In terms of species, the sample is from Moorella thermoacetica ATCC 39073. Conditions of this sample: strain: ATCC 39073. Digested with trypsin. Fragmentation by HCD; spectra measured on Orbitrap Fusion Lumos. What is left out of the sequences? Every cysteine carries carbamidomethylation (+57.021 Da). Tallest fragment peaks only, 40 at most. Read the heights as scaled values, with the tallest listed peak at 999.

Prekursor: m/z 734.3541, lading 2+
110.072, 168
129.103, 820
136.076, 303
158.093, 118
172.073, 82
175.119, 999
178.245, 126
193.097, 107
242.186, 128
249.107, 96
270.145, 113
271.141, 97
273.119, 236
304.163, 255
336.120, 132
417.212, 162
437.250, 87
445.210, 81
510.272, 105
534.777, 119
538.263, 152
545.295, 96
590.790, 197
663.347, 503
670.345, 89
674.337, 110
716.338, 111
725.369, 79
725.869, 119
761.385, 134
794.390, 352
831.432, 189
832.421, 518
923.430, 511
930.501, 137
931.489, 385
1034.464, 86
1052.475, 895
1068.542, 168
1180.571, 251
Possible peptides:
1. SSLKEEMPEVYR | 0.90
Modifications: none
Theoretical neutral mass: 1466.7075 Da
Precursor error: -9.5 ppm
Bond coverage: 7 of 11
Observed mass: 1466.694 Da
Specificity: one end was not made by the enzyme
Explained peaks:
175.12	y1
437.25	y3
663.35	y5
794.39	y6
923.43	y7
1052.48	y8
1180.57	y9
590.79	y9²⁺
545.30	b5
674.34	b6
158.09	y1-NH3
1034.46	y8-H2O
270.15	b3-H2O
242.19	internal-LK
136.08	imm Y